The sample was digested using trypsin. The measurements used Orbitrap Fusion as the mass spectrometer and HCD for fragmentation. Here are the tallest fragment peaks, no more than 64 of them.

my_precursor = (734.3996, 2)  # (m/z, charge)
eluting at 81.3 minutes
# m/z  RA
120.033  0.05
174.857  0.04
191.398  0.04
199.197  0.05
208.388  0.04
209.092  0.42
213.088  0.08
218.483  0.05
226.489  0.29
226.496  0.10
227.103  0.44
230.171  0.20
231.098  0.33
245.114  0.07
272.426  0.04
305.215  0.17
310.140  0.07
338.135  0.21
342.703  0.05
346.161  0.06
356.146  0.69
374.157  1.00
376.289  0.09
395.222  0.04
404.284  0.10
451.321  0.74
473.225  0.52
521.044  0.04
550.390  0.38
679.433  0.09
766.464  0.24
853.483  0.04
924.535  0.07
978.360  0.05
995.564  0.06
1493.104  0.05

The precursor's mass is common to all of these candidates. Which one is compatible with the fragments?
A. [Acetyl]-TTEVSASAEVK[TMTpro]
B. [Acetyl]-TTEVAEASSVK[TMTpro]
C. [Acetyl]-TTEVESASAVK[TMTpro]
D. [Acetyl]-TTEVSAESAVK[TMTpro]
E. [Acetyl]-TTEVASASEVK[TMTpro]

Final answer: E, [Acetyl]-TTEVASASEVK[TMTpro].

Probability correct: 99%
Interpreted peaks:
* 213.09 = internal TE-H2O
* 227.10 = b2-H2O+
* 231.10 = internal TE
* 245.11 = b2+
* 305.22 = cleaved tag
* 346.16 = a3+
* 356.15 = b3-H2O+
* 374.16 = b3+
* 451.32 = y1+
* 473.23 = b4+
* 550.39 = y2+
* 679.43 = y3+
* 766.46 = y4+
* 924.54 = y6+
* 995.56 = y7+